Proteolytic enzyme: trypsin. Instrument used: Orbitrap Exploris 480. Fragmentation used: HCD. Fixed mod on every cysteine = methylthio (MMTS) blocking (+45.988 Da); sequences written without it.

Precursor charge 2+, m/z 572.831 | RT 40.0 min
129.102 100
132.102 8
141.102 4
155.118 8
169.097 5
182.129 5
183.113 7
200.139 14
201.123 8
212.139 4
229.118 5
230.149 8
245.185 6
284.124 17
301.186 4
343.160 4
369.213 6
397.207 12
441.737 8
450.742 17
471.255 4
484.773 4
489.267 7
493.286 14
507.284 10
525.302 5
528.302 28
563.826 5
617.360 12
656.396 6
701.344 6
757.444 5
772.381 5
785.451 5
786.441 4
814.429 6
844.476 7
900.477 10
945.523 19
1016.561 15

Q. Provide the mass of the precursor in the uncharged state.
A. By the relation M = (m/z − 1.00728) × 2, M is 1143.647 Da.

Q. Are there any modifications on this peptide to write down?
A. No, none.

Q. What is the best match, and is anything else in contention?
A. KATSTKPADLL
Assignment confidence: 99%

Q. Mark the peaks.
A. 528.302 -> y5 | 945.523 -> y9 | 284.124 -> int. PAD | 450.742 -> b9 2+ | 1016.561 -> y10 | 200.139 -> b2 | 617.360 -> b6 | 397.207 -> int. PADL | 507.284 -> b10 2+ | 900.477 -> b9 | 132.102 -> y1 | 441.737 -> b9-H2O 2+ | 230.149 -> int. TK | 201.123 -> int. DL-CO | 844.476 -> y8 | 183.113 -> b2-NH3 | 489.267 -> b5 | 245.185 -> y2 | 656.396 -> y6 | 169.097 -> int. PA | 229.118 -> int. DL | 563.826 -> precursor-H2O 2+ | 785.451 -> b8 | 757.444 -> y7 | 182.129 -> b2-H2O | 301.186 -> b3 | 212.139 -> int. TK-H2O | 141.102 -> int. PA-CO | 471.255 -> b5-H2O

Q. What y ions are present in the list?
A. y1, y2, y5, y6, y7, y8, y9 and y10.

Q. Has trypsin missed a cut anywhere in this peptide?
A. Count: 1. Location: after K1.

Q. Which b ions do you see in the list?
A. b2, b3, b5, b6, b8, b9 and b10.